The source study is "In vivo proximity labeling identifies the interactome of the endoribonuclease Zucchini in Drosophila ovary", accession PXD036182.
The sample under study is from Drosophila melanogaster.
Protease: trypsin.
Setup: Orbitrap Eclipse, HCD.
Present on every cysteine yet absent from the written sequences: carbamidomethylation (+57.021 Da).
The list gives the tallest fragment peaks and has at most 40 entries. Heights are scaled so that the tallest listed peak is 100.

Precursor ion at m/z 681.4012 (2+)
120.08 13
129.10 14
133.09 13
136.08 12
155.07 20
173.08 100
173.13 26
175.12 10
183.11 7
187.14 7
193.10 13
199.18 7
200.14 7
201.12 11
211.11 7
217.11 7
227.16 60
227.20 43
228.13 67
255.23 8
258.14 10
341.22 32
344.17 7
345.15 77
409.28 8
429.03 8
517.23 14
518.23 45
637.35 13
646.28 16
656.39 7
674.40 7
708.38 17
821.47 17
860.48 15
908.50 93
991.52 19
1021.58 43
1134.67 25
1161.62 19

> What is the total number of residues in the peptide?
Residues: 11.

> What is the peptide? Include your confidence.
LNLISLAYLWR
P(correct): 99%

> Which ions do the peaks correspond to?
[(908.50, "y7"), (228.13, "b2"), (1021.58, "y8"), (341.22, "b3"), (1134.67, "y9"), (708.38, "y5"), (821.47, "y6"), (637.35, "y4"), (136.08, "immonium Y"), (175.12, "y1"), (211.11, "b2-NH3"), (200.14, "a2"), (344.17, "y2-NH3")]

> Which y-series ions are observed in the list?
y1, y4, y5, y6, y7, y8 and y9.

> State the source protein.
Diphthine--ammonia ligase (Dph6, Q8MRI4), residues 129 to 139.

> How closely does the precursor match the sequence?
Theoretical m/z = 681.4006, thus error = +0.8 ppm.

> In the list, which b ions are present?
b2 and b3.